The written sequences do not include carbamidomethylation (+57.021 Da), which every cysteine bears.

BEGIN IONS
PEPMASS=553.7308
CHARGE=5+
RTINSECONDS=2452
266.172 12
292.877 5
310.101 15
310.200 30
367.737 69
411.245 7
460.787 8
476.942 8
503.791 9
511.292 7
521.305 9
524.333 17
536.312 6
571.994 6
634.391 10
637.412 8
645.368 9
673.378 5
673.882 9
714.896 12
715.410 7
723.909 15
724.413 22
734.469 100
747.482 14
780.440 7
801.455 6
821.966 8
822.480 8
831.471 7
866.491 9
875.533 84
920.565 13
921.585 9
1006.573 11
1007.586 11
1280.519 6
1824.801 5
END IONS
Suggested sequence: IPIQHVGKPLDFTLTALSVPIIHVR
P(correct): 0.90
PTMs: none
Theoretical neutral mass: 2763.6163 Da
Mass error: +0.5 ppm
Matched intensity: 50%
Backbone bonds with an ion: 8 of 24
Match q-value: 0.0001
Organism: Myxococcus xanthus
Order not fixed by the main ion series: I1-F12, L14-A16, S18-V19, H23-R25
Interpreted peaks: y3 411.245, y4 524.333, y5 637.412, y6 734.469, y6^2 367.737, y8 920.565, y8^2 460.787, b12^2 673.378, b13^2 723.909, b16^2 866.491, b13-H2O^2 714.896, b15-H2O^2 821.966, b12^2 iso1 673.882, b13^2 iso1 724.413
Probable second peptide in the scan: VMGAILNLFK (2+, m/z 553.32): y4 521.305, y5 634.391, y8 875.533, y9 1006.573

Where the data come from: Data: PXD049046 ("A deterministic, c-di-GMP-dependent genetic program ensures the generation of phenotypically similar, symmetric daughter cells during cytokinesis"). organism=Myxococcus xanthus. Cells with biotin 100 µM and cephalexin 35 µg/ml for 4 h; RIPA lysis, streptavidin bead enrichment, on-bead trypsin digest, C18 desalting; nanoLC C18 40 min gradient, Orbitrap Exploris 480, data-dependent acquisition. Recorded for this sample: material: cells; treatment: biotin 100 µM and cephalexin 35 µg/ml; time: 4 h; medium: 1% CTT liquid medium; extract: streptavidin enrichment of biotinylated proteins, on-bead tryptic digest. Cleaved with trypsin. Precursors were fragmented using HCD; instrument: Orbitrap Exploris 480.